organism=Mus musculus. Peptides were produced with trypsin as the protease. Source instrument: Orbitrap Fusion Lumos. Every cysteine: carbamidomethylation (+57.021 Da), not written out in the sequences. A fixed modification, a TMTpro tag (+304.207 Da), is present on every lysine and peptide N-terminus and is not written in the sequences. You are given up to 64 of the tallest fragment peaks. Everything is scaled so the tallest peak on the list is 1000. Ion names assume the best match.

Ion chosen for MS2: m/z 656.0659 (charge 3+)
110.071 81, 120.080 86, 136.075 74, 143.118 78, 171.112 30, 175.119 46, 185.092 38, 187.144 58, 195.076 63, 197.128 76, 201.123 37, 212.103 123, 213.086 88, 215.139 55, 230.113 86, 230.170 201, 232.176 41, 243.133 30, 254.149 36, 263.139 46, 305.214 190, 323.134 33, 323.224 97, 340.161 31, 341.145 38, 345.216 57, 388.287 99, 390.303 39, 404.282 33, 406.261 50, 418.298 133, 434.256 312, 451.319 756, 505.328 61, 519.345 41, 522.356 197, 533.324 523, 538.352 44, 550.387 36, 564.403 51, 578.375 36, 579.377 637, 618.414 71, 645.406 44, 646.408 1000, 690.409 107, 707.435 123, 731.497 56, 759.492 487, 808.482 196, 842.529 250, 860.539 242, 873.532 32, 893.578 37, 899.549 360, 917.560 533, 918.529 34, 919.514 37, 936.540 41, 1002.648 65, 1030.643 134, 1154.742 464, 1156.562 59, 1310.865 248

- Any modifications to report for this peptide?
  Modifications to report: none.

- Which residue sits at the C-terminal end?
  That is arginine (R).

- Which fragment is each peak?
  175.119: y1, 305.214: intact tag, 406.261: b1, 519.345: b2, 618.414: b3, 731.497: b4, 842.529: b5-H2O, 860.539: b5, 899.549: b6-H2O, 917.560: b6, 918.529: y5-H2O, 919.514: y5-NH3, 936.540: y5, 1002.648: a7, 1030.643: b7

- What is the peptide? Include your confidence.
  TLVLEGLEKAER [99%]

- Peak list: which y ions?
  y1 and y5.

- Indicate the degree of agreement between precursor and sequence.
  A theoretical m/z of 656.0658 puts the error at +0.2 ppm.

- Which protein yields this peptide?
  von Willebrand factor A domain-containing protein 8 (Vwa8, Q8CC88), residues 171 to 182.

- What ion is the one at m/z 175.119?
  The signal at m/z 175.119 is annotated y1: the last residue (R), charge 1+.